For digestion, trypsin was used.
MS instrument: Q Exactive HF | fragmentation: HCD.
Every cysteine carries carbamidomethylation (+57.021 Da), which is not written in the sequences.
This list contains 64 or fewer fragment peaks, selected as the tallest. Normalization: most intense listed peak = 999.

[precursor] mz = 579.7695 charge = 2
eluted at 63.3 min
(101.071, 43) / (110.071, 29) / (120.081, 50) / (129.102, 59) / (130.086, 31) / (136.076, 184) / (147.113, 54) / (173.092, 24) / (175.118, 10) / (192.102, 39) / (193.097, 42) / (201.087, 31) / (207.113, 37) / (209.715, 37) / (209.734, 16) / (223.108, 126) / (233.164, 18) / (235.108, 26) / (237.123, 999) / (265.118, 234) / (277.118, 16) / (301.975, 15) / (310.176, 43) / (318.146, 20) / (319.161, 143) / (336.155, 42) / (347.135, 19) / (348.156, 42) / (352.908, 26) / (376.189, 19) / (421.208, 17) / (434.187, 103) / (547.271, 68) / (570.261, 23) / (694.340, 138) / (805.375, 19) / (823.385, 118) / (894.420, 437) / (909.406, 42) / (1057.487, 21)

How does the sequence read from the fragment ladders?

In neutral form, the 2+ precursor at m/z 579.7695 has a mass of 1157.524 Da.

y series, C-terminal end first, starting from the mass of water plus a proton (19.018):
y1 147.113: +128.095 = K
y3 319.161: +172.048 = possibly D + G
y4 434.187: +115.026 = D
y5 547.271: +113.084 = L/I
y6 694.340: +147.069 = F
y7 823.385: +129.045 = E
y8 894.420: +71.035 = A
y9 1057.487: +163.067 = Y
What remains between the final y ion and the whole peptide (MH+)? 101.04 = T

b ions, from the N-terminus, starting at a proton (1.007):
b2 265.118: +264.111 = possibly T + Y
b3 336.155: +71.037 = A

Putting the steps together: TYAEFLD[172.048 Da]K. This is not a full sequence. Read L as L or I.

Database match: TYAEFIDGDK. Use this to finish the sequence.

- GD: calculated 172.048, observed 172.048
Its calculated mass is 1157.524 Da, and the precursor gives 1157.524.

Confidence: very strong, 99%
Fragment ions:
mz,ion
120.081,imm(F)
129.102,y1-H2O
130.086,y1-NH3
136.076,imm(Y)
147.113,y1
173.092,int. AE-CO
201.087,int. AE
207.113,int. YA-CO
235.108,int. YA
237.123,a2
265.118,b2
277.118,int. EF
318.146,b3-H2O
319.161,y3
336.155,b3
348.156,int. AEF
376.189,int. FID
434.187,y4
547.271,y5
694.340,y6
805.375,y7-H2O
823.385,y7
894.420,y8
1057.487,y9